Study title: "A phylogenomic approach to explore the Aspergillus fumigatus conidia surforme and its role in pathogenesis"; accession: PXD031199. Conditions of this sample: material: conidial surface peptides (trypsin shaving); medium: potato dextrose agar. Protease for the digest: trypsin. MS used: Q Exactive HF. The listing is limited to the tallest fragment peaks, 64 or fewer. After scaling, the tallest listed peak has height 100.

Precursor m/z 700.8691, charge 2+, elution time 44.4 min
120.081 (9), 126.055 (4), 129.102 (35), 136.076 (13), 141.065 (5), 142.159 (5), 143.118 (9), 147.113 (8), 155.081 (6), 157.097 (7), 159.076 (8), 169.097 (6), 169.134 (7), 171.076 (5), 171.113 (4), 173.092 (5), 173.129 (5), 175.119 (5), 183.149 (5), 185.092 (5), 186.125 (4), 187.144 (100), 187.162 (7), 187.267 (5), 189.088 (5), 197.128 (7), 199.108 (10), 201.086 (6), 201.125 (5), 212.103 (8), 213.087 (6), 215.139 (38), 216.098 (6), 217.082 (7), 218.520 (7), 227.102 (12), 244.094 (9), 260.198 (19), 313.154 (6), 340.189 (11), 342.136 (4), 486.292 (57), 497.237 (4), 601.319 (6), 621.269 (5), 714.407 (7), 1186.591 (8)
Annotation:
y1: 147.113
y2: 260.198
y4: 486.292
y5: 601.319
y6: 714.407
y11: 1186.591
b2: 215.139
y1-H2O: 129.102
b2-H2O: 197.128
a2: 187.144
internal AS-H2O: 141.065
internal AS: 159.076
internal DP-CO: 185.092
internal PE-CO: 199.108
internal DP: 213.087
internal NE-CO: 216.098
internal PE: 227.102
internal NE: 244.094
internal PEL: 340.189
Rank 1: TIASANEIDPELK [about even]; alternatively TLASANEIDPELK [about even]
These differ only by I and L, which have the same mass.
Measured neutral mass: 1399.724 Da